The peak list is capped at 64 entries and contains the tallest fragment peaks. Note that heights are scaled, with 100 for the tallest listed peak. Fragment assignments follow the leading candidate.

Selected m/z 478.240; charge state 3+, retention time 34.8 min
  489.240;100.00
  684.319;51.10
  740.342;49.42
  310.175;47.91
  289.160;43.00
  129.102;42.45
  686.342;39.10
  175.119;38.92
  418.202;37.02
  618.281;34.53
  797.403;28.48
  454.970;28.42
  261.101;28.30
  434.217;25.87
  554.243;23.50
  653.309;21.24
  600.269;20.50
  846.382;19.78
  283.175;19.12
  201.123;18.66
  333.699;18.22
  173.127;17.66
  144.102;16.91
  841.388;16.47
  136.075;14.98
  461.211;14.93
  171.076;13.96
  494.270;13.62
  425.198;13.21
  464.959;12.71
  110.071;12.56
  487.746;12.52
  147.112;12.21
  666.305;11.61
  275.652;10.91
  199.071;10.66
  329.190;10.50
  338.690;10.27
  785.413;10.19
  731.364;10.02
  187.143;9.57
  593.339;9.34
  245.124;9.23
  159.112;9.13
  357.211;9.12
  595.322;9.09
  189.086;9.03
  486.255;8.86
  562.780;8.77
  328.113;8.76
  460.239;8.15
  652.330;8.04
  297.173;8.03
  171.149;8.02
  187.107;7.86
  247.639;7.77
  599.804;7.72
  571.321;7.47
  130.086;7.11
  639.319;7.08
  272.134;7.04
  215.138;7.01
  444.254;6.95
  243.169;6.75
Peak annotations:
175.119 → y1 +R
289.160 → y2 +N
418.202 → y3 +E
489.240 → y4 +A
245.124 → y4++
618.281 → y5 +E
731.364 → y6 +L
846.382 → y7 +D
487.746 → y8++ +K
272.134 → y2-NH3
600.269 → y5-H2O
599.804 → y10-NH3++
199.071 → b2-H2O
328.113 → b3-NH3
684.319 → b6-NH3
797.403 → b7-NH3
189.086 → a2
357.211 → int(LKD)
486.255 → int(KDLE)
First choice: ESQLKDLEAENR as its M+1 isotope
Confidence in the match: 80%
Not ruled out: ESQ(+0.98)LKDLEAENR, 10%
Either deamidation, or the instrument picked a heavier isotope.
Species: Homo sapiens | Observed mass: 1431.698 Da (M+1 peak)

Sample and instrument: Species: Homo sapiens. Protein cleavage by trypsin. Fragmentation mode: HCD.